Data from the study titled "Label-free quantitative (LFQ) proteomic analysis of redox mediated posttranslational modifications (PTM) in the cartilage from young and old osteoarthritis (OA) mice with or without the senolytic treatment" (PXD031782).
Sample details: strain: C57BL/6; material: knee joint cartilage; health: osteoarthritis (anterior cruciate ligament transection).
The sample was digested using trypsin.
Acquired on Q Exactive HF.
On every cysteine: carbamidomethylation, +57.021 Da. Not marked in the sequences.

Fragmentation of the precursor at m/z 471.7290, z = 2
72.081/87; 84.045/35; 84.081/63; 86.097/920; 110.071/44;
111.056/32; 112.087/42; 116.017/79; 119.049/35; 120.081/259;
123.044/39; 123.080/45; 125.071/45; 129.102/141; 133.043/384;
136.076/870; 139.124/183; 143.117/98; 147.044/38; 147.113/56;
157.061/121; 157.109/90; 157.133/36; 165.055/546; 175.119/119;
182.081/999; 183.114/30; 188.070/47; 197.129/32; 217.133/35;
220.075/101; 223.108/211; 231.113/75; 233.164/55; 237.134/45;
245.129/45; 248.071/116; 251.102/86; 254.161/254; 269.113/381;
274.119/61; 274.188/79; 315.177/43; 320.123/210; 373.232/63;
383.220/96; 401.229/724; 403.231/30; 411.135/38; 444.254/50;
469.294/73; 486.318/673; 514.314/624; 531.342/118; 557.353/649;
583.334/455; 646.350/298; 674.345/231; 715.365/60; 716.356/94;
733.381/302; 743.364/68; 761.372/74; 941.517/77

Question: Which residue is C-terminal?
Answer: Tyrosine (Y)

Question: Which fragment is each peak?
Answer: 86.097 is imm L/I | 112.087 is imm R-NH3 | 120.081 is imm F | 133.043 is imm C(cam) | 136.076 is imm Y | 182.081 is y1 | 217.133 is internal-PF-CO | 220.075 is internal-CS-CO | 237.134 is b2-NH3 | 245.129 is internal-PF | 248.071 is internal-CS | 251.102 is y2-H2O | 254.161 is b2 | 269.113 is y2 | 373.232 is a3 | 383.220 is b3-H2O | 401.229 is b3 | 411.135 is y3-H2O | 486.318 is a4 | 514.314 is b4 | 646.350 is a5 | 674.345 is b5 | 733.381 is a6 | 743.364 is b6-H2O | 761.372 is b6

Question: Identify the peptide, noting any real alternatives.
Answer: RPFICSY
Reliability: almost certain
Next best: nothing close

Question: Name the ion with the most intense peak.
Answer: The peak at m/z 182.081 is assigned to y1, which represents the last residue (Y), charge 1+.